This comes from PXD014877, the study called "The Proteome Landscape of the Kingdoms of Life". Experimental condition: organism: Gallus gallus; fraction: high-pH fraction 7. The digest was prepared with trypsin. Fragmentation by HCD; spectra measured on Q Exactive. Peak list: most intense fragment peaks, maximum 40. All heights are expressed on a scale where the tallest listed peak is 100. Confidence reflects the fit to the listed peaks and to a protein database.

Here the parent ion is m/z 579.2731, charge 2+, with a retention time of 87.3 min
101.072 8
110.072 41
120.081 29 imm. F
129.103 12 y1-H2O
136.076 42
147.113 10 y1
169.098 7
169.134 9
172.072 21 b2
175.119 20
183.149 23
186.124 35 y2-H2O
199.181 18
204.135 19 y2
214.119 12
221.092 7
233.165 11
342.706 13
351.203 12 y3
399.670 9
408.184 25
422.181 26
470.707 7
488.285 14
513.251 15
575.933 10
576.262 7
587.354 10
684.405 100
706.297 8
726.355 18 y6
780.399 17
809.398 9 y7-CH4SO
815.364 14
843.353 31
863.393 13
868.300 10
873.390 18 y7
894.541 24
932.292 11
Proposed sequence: GNIM(+15.99)NNFFGK (99%)
Mods: oxidation on M4; Chemical formula: C51H76N14O15S; Theoretical neutral mass: 1156.5335 Da; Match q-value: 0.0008; Species: Gallus gallus; Precursor neutral mass: 1156.532 Da; Order taken from the database: G1-N2, N5-F7